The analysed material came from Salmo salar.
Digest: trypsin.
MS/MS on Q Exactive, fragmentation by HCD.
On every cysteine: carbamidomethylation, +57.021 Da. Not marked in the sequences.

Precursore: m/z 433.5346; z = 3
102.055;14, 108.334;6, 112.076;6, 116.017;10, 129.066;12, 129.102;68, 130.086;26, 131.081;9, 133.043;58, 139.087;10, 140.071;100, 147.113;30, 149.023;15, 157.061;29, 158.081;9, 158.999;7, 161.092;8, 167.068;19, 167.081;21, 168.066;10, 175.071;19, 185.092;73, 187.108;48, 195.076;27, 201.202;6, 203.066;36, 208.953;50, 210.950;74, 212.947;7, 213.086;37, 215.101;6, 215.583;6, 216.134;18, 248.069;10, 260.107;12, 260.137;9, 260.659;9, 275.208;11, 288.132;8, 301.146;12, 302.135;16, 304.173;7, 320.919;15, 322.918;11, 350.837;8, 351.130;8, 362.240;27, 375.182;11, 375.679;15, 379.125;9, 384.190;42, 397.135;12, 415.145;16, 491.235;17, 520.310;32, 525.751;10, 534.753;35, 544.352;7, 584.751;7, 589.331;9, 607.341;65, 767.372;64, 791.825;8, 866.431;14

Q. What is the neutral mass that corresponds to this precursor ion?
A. The m/z less the proton mass (1.00728), all multiplied by 3, is 1297.582 Da.

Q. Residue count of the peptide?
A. Number of residues: 12.

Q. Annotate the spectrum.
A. {"102.055": "a1", "129.102": "y1-H2O", "130.086": "y1-NH3", "133.043": "immonium C(cam)", "147.113": "y1", "213.086": "b2-H2O", "260.659": "y5++", "275.208": "y2", "302.135": "internal-SDV", "304.173": "y6++", "362.240": "y3", "375.182": "y7-H2O++", "375.679": "y7-NH3++", "384.190": "y7++", "415.145": "b4-H2O", "491.235": "y9++", "520.310": "y5", "525.751": "y10-H2O++", "534.753": "y10++", "589.331": "y6-H2O", "607.341": "y6", "767.372": "y7", "866.431": "y8"}

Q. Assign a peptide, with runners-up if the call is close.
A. ETSDVCSSASKK
Estimated confidence: 99%

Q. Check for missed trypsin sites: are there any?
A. Yes: after K11 (1 in all).

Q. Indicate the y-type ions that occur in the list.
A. y1, y2, y3, y5, y6, y7, y8, y9 and y10.

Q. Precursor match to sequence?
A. Theoretical m/z 433.5346; mass error 0.0 ppm.